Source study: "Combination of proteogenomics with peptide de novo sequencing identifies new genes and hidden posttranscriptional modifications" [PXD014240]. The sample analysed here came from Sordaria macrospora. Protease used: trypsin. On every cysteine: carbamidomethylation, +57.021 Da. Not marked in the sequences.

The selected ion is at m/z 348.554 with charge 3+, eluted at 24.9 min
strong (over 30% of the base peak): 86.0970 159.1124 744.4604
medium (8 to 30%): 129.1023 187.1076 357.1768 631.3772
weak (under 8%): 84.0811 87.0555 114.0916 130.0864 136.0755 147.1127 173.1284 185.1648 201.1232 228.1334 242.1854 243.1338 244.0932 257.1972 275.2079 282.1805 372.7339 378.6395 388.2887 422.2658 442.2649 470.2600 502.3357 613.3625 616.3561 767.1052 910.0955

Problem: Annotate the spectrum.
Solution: 147.1127 is y_1; 275.2079 is y_2; 388.2887 is y_3; 502.3357 is y_4; 631.3772 is y_5; 744.4604 is y_6; 372.7339 is y_6++; 422.2658 is y_7++; 201.1232 is b_2; 129.1023 is y_1-H2O; 130.0864 is y_1-NH3; 257.1972 is y_2-H2O; 613.3625 is y_5-H2O; 282.1805 is b_3-H2O; 173.1284 is a_2; 159.1124 is internal-SV-CO; 187.1076 is internal-SV; 228.1334 is internal-NL; 242.1854 is internal-LK; 243.1338 is internal-IE; 244.0932 is internal-EN; 357.1768 is internal-IEN; 470.2600 is internal-IENL; 84.0811 is imm. K-NH3; 86.0970 is imm. L/I; 87.0555 is imm. N

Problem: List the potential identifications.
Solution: ISVIENLKK
ID confidence: very high, 99%

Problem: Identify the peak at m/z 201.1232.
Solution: The ion b_2 gives the peak at m/z 201.1232; it corresponds to the first 2 residues (IS), charge 1+.

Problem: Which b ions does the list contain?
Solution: b2.

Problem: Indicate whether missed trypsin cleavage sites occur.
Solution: 1, namely after K8.